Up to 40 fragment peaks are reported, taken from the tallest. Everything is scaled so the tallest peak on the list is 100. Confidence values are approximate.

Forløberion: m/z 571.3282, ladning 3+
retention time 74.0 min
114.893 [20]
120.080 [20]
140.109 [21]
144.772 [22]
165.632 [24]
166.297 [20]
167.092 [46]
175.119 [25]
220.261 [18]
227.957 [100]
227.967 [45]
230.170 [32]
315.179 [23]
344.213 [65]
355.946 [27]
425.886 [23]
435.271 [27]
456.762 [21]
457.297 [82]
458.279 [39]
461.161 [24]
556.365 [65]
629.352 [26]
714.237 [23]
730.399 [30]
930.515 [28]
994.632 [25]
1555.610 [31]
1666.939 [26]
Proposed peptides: {"[TMT6plex]-NIVPETVTH[Carbamidomethyl]LFR": "90%"}
Mods: a TMT 6/10/11-plex tag on the N-terminus and carbamidomethylation on H9 | Formula: C75[13C]4H127N20[15N]O21 | Monoisotopic mass: 1710.9620 Da | Intensity explained: 43% | Backbone bonds with an ion: 8 of 11 | Observed mass: 1710.963 Da
Explained peaks:
114.893 [20] = ?
120.080 [20] = imm. F
140.109 [21] = ?
144.772 [22] = ?
165.632 [24] = ?
166.297 [20] = ?
167.092 [46] = ?
175.119 [25] = y1
220.261 [18] = ?
227.957 [100] = ?
227.967 [45] = ?
230.170 [32] = tag ion
315.179 [23] = y4^2
344.213 [65] = b1
355.946 [27] = ?
425.886 [23] = ?
435.271 [27] = y3
456.762 [21] = ?
457.297 [82] = b2
458.279 [39] = ?
461.161 [24] = ?
556.365 [65] = b3
629.352 [26] = y4
714.237 [23] = ?
730.399 [30] = y5
930.515 [28] = y7
994.632 [25] = ?
1555.610 [31] = ?
1666.939 [26] = ?

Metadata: The sample originates from Drosophila melanogaster. Recorded for this sample: material: embryos; time: 18-24 h after egg laying; extract: anti-HA immunoprecipitation; mixed conditions: BRWD3-HA IP and Oregon-R control IP, 3 replicates each. Cleaved with trypsin. Instrument used: Orbitrap Fusion. Fragmentation used: HCD.